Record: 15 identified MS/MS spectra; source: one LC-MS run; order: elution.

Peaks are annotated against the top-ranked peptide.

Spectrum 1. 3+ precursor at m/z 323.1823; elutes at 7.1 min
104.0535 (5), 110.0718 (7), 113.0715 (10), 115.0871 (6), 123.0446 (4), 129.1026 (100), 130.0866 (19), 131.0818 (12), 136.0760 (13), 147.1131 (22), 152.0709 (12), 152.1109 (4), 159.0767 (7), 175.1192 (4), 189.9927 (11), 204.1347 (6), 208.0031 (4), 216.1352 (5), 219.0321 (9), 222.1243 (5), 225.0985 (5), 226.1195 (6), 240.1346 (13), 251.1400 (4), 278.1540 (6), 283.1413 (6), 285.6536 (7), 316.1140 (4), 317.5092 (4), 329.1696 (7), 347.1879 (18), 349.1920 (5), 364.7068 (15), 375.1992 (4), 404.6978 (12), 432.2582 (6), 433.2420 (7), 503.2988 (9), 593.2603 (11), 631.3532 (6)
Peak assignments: 147.1131 [y1 +K], 152.1109 [y2++ +R], 432.2582 [y3 +E], 503.2988 [y4 +A], 631.3532 [y5 +Q], 364.7068 [y6++ +P], 240.1346 [b2 +[Gln->pyro-Glu]-QK], 129.1026 [y1-H2O], 130.0866 [y1-NH3], 222.1243 [b2-H2O], 317.5092 [p-NH3+++]
Best hit: [Gln->pyro-Glu]-QKPQAERK
Confidence in the match: confident
PTMs: cyclisation to pyroglutamate on the N-terminus; Monoisotopic mass: 966.5247 Da; Share of listed intensity explained: 49%; Organism: Homo sapiens

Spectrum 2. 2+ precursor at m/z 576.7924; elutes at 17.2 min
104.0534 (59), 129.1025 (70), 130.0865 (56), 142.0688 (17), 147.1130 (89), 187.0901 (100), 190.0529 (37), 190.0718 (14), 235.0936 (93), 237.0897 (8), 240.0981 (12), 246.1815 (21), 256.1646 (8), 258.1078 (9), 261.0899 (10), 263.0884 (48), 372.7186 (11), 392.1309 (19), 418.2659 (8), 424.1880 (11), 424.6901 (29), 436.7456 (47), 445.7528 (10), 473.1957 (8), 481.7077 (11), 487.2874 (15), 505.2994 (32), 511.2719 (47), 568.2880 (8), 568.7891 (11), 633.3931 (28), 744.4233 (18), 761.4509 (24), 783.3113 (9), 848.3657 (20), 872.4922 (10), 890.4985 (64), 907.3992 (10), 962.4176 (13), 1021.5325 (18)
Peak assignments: 147.1130 [y1 +K], 246.1815 [y2 +V], 418.2659 [y4 +TA], 505.2994 [y5 +S], 633.3931 [y6 +K], 761.4509 [y7 +Q], 890.4985 [y8 +E], 445.7528 [y8++], 1021.5325 [y9 +M], 511.2719 [y9++], 263.0884 [b2 +MM], 392.1309 [b3 +E], 907.3992 [b8], 129.1025 [y1-H2O], 130.0865 [y1-NH3], 487.2874 [y5-H2O], 744.4233 [y7-NH3], 372.7186 [y7-NH3++], 872.4922 [y8-H2O], 436.7456 [y8-H2O++], 235.0936 [a2], 240.0981 [internal EQ-H2O], 258.1078 [internal EQ], 261.0899 [internal ME], 104.0534 [imm M]
Best hit: MMEQKSTAVK
Confidence in the match: confident
PTMs: none; Monoisotopic mass: 1151.5679 Da; Share of listed intensity explained: 73%; Organism: Homo sapiens

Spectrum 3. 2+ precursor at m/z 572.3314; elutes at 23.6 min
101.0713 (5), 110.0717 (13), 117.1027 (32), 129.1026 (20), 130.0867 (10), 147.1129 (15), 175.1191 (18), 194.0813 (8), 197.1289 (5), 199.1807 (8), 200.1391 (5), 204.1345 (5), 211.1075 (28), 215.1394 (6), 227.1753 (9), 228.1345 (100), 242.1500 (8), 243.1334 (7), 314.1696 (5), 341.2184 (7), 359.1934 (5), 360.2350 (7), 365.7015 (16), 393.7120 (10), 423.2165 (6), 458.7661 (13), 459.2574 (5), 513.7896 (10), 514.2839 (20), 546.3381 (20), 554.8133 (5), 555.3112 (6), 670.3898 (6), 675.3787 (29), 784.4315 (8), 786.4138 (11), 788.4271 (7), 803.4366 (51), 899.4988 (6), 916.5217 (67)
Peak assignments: 147.1129 [y1 +K], 204.1345 [y2 +G], 360.2350 [y3 +R], 546.3381 [y5 +SV], 675.3787 [y6 +E], 803.4366 [y7 +Q], 916.5217 [y8 +I], 458.7661 [y8++], 228.1345 [b2 +VQ], 341.2184 [b3 +I], 129.1026 [y1-H2O], 130.0867 [y1-NH3], 786.4138 [y7-NH3], 393.7120 [y7-NH3++], 899.4988 [y8-NH3], 513.7896 [y9-H2O++], 514.2839 [y9-NH3++], 211.1075 [b2-NH3], 200.1391 [a2], 242.1500 [internal QI], 101.0713 [imm Q]
Best hit: VQIQESVRGK
Confidence in the match: confident
PTMs: none; Monoisotopic mass: 1142.6408 Da; Share of listed intensity explained: 72%; Organism: Homo sapiens

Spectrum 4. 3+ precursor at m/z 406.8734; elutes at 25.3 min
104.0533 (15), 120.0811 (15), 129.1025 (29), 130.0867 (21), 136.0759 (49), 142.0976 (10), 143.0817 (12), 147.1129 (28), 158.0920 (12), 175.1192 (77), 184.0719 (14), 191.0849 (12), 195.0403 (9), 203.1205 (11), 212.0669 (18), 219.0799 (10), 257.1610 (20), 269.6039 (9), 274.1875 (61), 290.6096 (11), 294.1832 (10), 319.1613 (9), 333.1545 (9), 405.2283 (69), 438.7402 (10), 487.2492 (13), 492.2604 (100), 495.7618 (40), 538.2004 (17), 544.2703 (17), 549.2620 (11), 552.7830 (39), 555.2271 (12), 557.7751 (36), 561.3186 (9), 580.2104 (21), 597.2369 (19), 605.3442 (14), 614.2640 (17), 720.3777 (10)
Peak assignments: 175.1192 [y1 +R], 274.1875 [y2 +V], 405.2283 [y3 +M], 203.1205 [y3++], 492.2604 [y4 +S], 605.3442 [y5 +L], 720.3777 [y6 +D], 438.7402 [y7++ +R], 495.7618 [y8++ +N], 552.7830 [y9++ +N], 614.2640 [b5], 158.0920 [y1-NH3], 257.1610 [y2-NH3], 487.2492 [y8-NH3++], 544.2703 [y9-NH3++], 212.0669 [b2-NH3], 597.2369 [b5-NH3], 191.0849 [internal SM-CO], 219.0799 [internal SM], 104.0533 [imm M]
Best hit: NNNRDLSMVR
Confidence in the match: confident
PTMs: none; Monoisotopic mass: 1217.5935 Da; Share of listed intensity explained: 63%; Organism: Homo sapiens

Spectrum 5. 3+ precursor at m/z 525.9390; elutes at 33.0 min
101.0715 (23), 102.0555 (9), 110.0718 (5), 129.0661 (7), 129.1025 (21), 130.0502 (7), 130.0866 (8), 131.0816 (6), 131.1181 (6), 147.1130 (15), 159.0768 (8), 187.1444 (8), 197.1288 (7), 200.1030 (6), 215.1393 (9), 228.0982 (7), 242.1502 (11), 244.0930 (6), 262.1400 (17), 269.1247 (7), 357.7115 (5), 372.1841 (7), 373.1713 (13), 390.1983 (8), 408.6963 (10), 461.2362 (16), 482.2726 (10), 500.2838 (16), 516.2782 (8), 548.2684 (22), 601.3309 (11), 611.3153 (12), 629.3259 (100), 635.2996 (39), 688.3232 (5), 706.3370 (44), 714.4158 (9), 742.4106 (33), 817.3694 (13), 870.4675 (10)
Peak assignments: 147.1130 [y1 +K], 262.1400 [y2 +D], 390.1983 [y3 +Q], 461.2362 [y4 +A], 548.2684 [y5 +S], 635.2996 [y6 +S], 706.3370 [y7 +A], 500.2838 [b4], 629.3259 [b5 +E], 742.4106 [b6 +L], 870.4675 [b7 +Q], 129.1025 [y1-H2O], 130.0866 [y1-NH3], 372.1841 [y3-H2O], 373.1713 [y3-NH3], 688.3232 [y7-H2O], 817.3694 [y8-NH3], 408.6963 [y8-H2O++], 269.1247 [b2-NH3], 482.2726 [b4-H2O], 611.3153 [b5-H2O], 102.0555 [a1], 601.3309 [a5], 714.4158 [a6], 131.0816 [internal AS-CO], 159.0768 [internal AS], 187.1444 [internal TL-CO], 197.1288 [internal TL-H2O], 200.1030 [internal QA], 215.1393 [internal TL], 242.1502 [internal LQ], 244.0930 [internal QD], 101.0715 [imm Q]
Best hit: ERTLELQASSAQDK
Confidence in the match: confident
PTMs: none; Monoisotopic mass: 1574.7900 Da; Share of listed intensity explained: 92%; Organism: Homo sapiens

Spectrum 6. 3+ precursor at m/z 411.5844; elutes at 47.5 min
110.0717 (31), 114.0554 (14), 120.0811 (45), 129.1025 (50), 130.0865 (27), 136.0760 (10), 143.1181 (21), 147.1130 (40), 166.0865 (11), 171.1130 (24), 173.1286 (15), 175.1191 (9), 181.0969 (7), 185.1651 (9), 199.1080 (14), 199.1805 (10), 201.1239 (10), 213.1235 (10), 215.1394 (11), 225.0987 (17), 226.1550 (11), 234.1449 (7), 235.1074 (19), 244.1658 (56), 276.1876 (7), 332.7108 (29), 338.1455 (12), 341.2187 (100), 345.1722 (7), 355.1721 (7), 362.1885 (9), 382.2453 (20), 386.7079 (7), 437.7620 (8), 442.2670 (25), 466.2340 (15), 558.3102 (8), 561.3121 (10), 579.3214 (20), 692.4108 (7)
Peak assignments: 147.1130 [y1 +K], 244.1658 [y2 +P], 341.2187 [y3 +P], 171.1130 [y3++], 442.2670 [y4 +T], 114.0554 [b1 +[Acetyl]-A], 338.1455 [b3 +SH], 579.3214 [b5 +KL], 692.4108 [b6 +L], 129.1025 [y1-H2O], 130.0865 [y1-NH3], 226.1550 [y2-H2O], 213.1235 [y4-NH3++], 561.3121 [b5-H2O], 437.7620 [b8-H2O++], 173.1286 [internal VT-CO], 181.0969 [internal TP-H2O], 199.1080 [internal TP], 201.1239 [internal VT], 225.0987 [internal SH], 110.0717 [imm H]
Best hit: [Acetyl]-ASHKLLVTPPK
Confidence in the match: confident
PTMs: acetylation on the N-terminus; Monoisotopic mass: 1231.7289 Da; Share of listed intensity explained: 66%; Organism: Homo sapiens

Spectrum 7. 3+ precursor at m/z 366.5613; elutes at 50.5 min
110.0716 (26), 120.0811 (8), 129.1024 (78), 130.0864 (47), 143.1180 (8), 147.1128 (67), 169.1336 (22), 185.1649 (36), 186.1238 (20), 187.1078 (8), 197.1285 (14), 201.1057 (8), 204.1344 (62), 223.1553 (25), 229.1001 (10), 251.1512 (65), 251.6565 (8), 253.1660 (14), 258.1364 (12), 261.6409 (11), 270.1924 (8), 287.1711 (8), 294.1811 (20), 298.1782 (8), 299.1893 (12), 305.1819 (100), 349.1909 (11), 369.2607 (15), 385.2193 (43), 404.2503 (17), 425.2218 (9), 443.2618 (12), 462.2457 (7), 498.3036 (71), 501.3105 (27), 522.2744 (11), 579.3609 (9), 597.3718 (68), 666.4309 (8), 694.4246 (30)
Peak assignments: 147.1128 [y1 +K], 204.1344 [y2 +G], 305.1819 [y3 +T], 404.2503 [y4 +V], 443.2618 [y8++], 369.2607 [b3 +VIR], 597.3718 [b5 +LD], 299.1893 [b5++], 694.4246 [b6 +P], 129.1024 [y1-H2O], 130.0864 [y1-NH3], 186.1238 [y2-H2O], 187.1078 [y2-NH3], 287.1711 [y3-H2O], 579.3609 [b5-H2O], 185.1649 [a2], 666.4309 [a6], 169.1336 [internal PV-CO], 197.1285 [internal PV], 270.1924 [internal IR], 298.1782 [internal PVT], 385.2193 [internal RLD], 498.3036 [internal IRLD]
Best hit: VIRLDPVTGK
Confidence in the match: confident
PTMs: none; Monoisotopic mass: 1096.6604 Da; Share of listed intensity explained: 73%; Organism: Homo sapiens

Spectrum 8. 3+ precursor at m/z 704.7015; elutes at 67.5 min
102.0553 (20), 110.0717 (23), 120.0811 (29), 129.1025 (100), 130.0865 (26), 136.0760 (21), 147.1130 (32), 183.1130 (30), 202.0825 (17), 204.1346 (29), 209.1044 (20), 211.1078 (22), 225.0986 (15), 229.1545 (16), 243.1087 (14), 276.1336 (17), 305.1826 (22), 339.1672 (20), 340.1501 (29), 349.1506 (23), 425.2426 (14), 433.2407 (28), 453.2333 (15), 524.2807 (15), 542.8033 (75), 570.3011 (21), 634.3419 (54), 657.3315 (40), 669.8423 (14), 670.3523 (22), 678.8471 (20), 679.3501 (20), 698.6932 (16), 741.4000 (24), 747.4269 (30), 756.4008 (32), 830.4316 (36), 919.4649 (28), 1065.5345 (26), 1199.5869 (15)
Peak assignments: 147.1130 [y1 +K], 204.1346 [y2 +G], 305.1826 [y3 +T], 433.2407 [y5 +GA], 570.3011 [y6 +H], 657.3315 [y7 +S], 756.4008 [y8 +V], 919.4649 [y9 +Y], 830.4316 [y16++], 211.1078 [b2 +[Gln->pyro-Glu]-QV], 340.1501 [b3 +E], 453.2333 [b4 +I], 1065.5345 [b10], 678.8471 [b12++ +KY], 129.1025 [y1-H2O], 130.0865 [y1-NH3], 669.8423 [b12-H2O++], 183.1130 [a2], 425.2426 [a4], 698.6932 [p-H2O+++], 225.0986 [internal SH], 102.0553 [imm E], 110.0717 [imm H], 136.0760 [imm Y], 679.3501 [b12++ M+1]
Best hit: [Gln->pyro-Glu]-QVEIAQREGAKYVSHGATGK
Confidence in the match: confident
PTMs: cyclisation to pyroglutamate on the N-terminus; Monoisotopic mass: 2111.0760 Da; Share of listed intensity explained: 64%; Organism: Homo sapiens

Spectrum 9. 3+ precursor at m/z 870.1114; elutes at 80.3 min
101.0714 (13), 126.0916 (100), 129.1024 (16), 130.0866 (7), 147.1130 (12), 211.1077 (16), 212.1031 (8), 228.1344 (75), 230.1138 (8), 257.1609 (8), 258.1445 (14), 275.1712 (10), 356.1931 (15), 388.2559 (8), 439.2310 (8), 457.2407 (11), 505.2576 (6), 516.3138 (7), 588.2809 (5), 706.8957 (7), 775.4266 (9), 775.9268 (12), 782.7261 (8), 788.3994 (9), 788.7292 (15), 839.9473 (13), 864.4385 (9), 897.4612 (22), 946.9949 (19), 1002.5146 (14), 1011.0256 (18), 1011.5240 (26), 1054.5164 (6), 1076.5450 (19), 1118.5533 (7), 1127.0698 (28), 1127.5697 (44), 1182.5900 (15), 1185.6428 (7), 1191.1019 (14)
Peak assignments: 147.1130 [y1 +K], 275.1712 [y2 +Q], 388.2559 [y3 +L], 516.3138 [y4 +Q], 1185.6428 [y10], 706.8957 [y12++ +AR], 775.4266 [y13++ +H], 839.9473 [y14++ +E], 897.4612 [y15++ +D], 946.9949 [y16++ +V], 1011.0256 [y17++ +Q], 1076.5450 [y18++ +M], 1127.0698 [y19++ +T], 1191.1019 [y20++ +Q], 228.1344 [b2 +[Acetyl]-GK], 356.1931 [b3 +Q], 457.2407 [b4 +T], 588.2809 [b5 +M], 129.1024 [y1-H2O], 130.0866 [y1-NH3], 257.1609 [y2-H2O], 258.1445 [y2-NH3], 1002.5146 [y17-NH3++], 1118.5533 [y19-NH3++], 1182.5900 [y20-NH3++], 211.1077 [b2-NH3], 439.2310 [b4-H2O], 864.4385 [p-NH3+++], 212.1031 [internal QT-H2O], 230.1138 [internal QT], 101.0714 [imm Q], 775.9268 [y13++ M+1], 1011.5240 [y17++ M+1], 1127.5697 [y19++ M+1]
Best hit: [Acetyl]-GKQTMQVDEHARPQTTLEQLQK
Confidence in the match: confident
PTMs: acetylation on the N-terminus; Monoisotopic mass: 2607.3075 Da; Share of listed intensity explained: 78%; Organism: Homo sapiens

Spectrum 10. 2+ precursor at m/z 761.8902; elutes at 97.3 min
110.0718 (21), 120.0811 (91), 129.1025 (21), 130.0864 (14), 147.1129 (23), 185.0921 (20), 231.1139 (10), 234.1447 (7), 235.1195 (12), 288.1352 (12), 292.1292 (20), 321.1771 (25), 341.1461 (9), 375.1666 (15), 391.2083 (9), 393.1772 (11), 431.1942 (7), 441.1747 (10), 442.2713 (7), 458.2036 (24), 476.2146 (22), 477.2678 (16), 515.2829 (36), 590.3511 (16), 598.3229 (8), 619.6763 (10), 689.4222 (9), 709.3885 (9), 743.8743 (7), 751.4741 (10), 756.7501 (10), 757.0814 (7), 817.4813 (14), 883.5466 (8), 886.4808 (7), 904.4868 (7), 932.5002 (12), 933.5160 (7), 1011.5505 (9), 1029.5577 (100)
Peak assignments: 147.1129 [y1 +K], 234.1447 [y2 +S], 321.1771 [y3 +S], 477.2678 [y5 +GV], 590.3511 [y6 +L], 689.4222 [y7 +V], 817.4813 [y8 +Q], 932.5002 [y9 +N[Deamidated]], 1029.5577 [y10 +P], 515.2829 [y10++], 292.1292 [b3 +SGF], 393.1772 [b4 +T], 129.1025 [y1-H2O], 130.0864 [y1-NH3], 1011.5505 [y10-H2O], 375.1666 [b4-H2O], 476.2146 [b5-H2O], 341.1461 [internal PN[Deamidated]Q], 120.0811 [imm F]
Best hit: SGFTTPN[Deamidated]QVLGVSSK
Confidence in the match: probable
PTMs: deamidation on N7; Monoisotopic mass: 1521.7675 Da; Share of listed intensity explained: 68%; Organism: Homo sapiens

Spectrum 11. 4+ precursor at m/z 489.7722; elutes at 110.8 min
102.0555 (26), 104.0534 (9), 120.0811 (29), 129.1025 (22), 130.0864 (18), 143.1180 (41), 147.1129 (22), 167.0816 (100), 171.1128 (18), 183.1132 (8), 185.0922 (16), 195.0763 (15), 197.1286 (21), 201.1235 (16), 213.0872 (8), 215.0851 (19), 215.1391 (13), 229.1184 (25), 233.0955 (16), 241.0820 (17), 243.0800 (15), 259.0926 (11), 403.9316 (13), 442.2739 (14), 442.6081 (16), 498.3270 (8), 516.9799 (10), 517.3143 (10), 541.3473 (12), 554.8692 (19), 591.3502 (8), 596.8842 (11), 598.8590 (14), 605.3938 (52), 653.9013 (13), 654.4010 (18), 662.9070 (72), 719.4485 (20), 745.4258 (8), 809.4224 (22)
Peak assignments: 147.1129 [y1 +K], 498.3270 [y8++], 554.8692 [y9++ +L], 605.3938 [y10++ +T], 403.9316 [y10+++], 662.9070 [y11++ +D], 442.2739 [y11+++], 719.4485 [y12++ +L], 129.1025 [y1-H2O], 130.0864 [y1-NH3], 596.8842 [y10-NH3++], 653.9013 [y11-H2O++], 243.0800 [b2-H2O], 102.0555 [a1], 233.0955 [a2], 197.1286 [internal TL-H2O], 201.1235 [internal LD-CO], 215.1391 [internal TL], 229.1184 [internal LD], 241.0820 [internal EE-H2O], 259.0926 [internal EE], 104.0534 [imm M], 442.6081 [y11+++ M+1], 654.4010 [y11-H2O++ M+1]
Best hit: EMEELDTLNIRRPLVK
Confidence in the match: probable
PTMs: none; Monoisotopic mass: 1955.0510 Da; Share of listed intensity explained: 59%; Organism: Homo sapiens

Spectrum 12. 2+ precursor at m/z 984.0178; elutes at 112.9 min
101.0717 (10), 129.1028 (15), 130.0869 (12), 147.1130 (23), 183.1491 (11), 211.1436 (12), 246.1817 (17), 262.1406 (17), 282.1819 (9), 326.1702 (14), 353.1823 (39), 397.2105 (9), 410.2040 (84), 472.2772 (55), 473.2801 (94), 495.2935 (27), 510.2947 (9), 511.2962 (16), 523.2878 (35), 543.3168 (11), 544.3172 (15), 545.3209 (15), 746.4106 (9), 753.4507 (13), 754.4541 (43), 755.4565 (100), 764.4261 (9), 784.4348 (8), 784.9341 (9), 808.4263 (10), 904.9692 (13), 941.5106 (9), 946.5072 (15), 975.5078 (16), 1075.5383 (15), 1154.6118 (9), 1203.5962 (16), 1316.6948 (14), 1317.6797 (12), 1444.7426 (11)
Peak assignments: 147.1130 [y1 +K], 246.1817 [y2 +V], 746.4106 [y6], 1075.5383 [y9 +EAE], 1203.5962 [y10 +Q], 1444.7426 [y12 +QI], 353.1823 [b3 +[Gln->pyro-Glu]-QLQ], 410.2040 [b4 +G], 523.2878 [b5 +I], 764.4261 [b7 +QI], 129.1028 [y1-H2O], 130.0869 [y1-NH3], 495.2935 [a5], 975.5078 [p-NH3++], 101.0717 [imm Q]
Best hit: [Gln->pyro-Glu]-QLQGIQIQEAETRDQVK
Confidence in the match: confident
PTMs: cyclisation to pyroglutamate on the N-terminus; Monoisotopic mass: 1966.0120 Da; Share of listed intensity explained: 38%; Organism: Homo sapiens

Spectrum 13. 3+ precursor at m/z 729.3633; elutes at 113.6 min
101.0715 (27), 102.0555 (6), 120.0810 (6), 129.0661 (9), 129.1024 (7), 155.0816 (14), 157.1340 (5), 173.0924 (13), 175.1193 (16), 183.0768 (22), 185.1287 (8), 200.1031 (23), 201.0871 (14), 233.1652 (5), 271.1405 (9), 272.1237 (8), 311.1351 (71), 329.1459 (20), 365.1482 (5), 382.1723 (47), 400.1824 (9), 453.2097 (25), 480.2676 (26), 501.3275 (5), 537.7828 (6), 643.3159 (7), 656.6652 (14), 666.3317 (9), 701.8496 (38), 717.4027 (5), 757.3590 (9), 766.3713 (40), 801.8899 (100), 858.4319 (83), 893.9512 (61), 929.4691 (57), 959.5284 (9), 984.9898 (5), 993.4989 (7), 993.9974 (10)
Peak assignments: 175.1193 [y1 +R], 501.3275 [y4 +RVA], 717.4027 [y6 +SE], 959.5284 [y8 +LE], 480.2676 [y8++], 537.7828 [y9++ +D], 666.3317 [y11++ +QE], 701.8496 [y12++ +A], 766.3713 [y13++ +E], 801.8899 [y14++ +A], 858.4319 [y15++ +L], 893.9512 [y16++ +A], 929.4691 [y17++ +A], 993.4989 [y18++ +Q], 201.0871 [b2 +EA], 329.1459 [b3 +Q], 400.1824 [b4 +A], 757.3590 [y13-H2O++], 984.9898 [y18-NH3++], 183.0768 [b2-H2O], 311.1351 [b3-H2O], 382.1723 [b4-H2O], 453.2097 [b5-H2O], 102.0555 [a1], 173.0924 [a2], 157.1340 [internal AL-CO], 185.1287 [internal AL], 200.1031 [internal AQ], 271.1405 [internal AQA], 272.1237 [internal AEA], 101.0715 [imm Q], 993.9974 [y18++ M+1]
Best hit: EAQAALAEAQEDLESERVAR
Confidence in the match: confident
PTMs: none; Monoisotopic mass: 2185.0611 Da; Share of listed intensity explained: 92%; Organism: Homo sapiens

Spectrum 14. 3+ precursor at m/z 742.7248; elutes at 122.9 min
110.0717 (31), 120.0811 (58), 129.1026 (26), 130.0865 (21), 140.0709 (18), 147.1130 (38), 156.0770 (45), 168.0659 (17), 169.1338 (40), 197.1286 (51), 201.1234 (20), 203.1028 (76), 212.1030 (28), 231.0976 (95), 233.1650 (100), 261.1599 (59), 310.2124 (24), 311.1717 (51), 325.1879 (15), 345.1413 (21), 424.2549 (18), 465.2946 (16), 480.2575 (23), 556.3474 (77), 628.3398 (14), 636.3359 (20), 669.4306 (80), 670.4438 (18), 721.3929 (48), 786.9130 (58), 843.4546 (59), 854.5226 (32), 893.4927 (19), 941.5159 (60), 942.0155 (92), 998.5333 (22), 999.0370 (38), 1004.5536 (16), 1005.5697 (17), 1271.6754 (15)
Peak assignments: 147.1130 [y1 +K], 854.5226 [y8], 1271.6754 [y12], 636.3359 [y12++], 721.3929 [y14++ +GL], 786.9130 [y15++ +M], 843.4546 [y16++ +I], 941.5159 [y18++ +PV], 998.5333 [y19++ +N], 231.0976 [b2 +TE], 345.1413 [b3 +N], 129.1026 [y1-H2O], 130.0865 [y1-NH3], 203.1028 [a2], 169.1338 [internal PV-CO], 197.1286 [internal PV], 201.1234 [internal LS], 212.1030 [internal NP], 310.2124 [internal PVI], 311.1717 [internal NPV], 424.2549 [internal NPVI], 942.0155 [y18++ M+1], 999.0370 [y19++ M+1]
Best hit: TENPVIMGLSSQN[Deamidated]GQLRGPVK
Confidence in the match: probable
Competing matches: TENPVIMGLSSQ[Deamidated]NGQLRGPVK - unlikely
PTMs: deamidation on N13; Monoisotopic mass: 2225.1474 Da; Share of listed intensity explained: 60%; Organism: Homo sapiens

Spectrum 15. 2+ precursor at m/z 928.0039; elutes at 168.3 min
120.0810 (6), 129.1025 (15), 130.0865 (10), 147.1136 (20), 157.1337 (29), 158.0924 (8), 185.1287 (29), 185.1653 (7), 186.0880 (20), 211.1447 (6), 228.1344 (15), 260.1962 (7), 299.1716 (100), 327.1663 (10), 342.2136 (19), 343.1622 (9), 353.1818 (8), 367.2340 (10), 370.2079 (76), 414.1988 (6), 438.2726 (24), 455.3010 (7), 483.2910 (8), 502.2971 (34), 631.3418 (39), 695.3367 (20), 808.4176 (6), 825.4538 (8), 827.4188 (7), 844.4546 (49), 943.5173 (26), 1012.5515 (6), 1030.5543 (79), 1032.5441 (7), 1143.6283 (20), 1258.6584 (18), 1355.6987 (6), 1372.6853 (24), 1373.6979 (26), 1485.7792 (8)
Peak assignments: 147.1136 [y1 +K], 260.1962 [y2 +I], 502.2971 [y4 +NQ], 631.3418 [y5 +E], 844.4546 [y7 +NV], 943.5173 [y8 +V], 1030.5543 [y9 +S], 1143.6283 [y10 +L], 1258.6584 [y11 +N[Deamidated]], 1372.6853 [y12 +N], 1485.7792 [y13 +L], 185.1287 [b2 +AL], 299.1716 [b3 +N], 370.2079 [b4 +A], 483.2910 [b5 +L], 825.4538 [b8 +NN[Deamidated]L], 129.1025 [y1-H2O], 130.0865 [y1-NH3], 827.4188 [y7-NH3], 1012.5515 [y9-H2O], 1355.6987 [y12-NH3], 353.1818 [b4-NH3], 695.3367 [b7-NH3], 808.4176 [b8-NH3], 157.1337 [a2], 342.2136 [a4], 158.0924 [internal NA-CO], 186.0880 [internal NA], 228.1344 [internal LN], 343.1622 [internal LNN[Deamidated]], 414.1988 [internal ALNN[Deamidated]], 1373.6979 [y12 M+1]
Best hit: ALNALNN[Deamidated]LSVNVENQIK
Confidence in the match: probable
Competing matches: ALNALN[Deamidated]NLSVNVENQIK - unlikely
PTMs: deamidation on N7; Monoisotopic mass: 1853.9847 Da; Share of listed intensity explained: 91%; Organism: Homo sapiens

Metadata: The sample analysed here came from Homo sapiens. Sample details: method: Q Exactive, LC-MS/MS. Cleaved with trypsin. The method of fragmentation was HCD.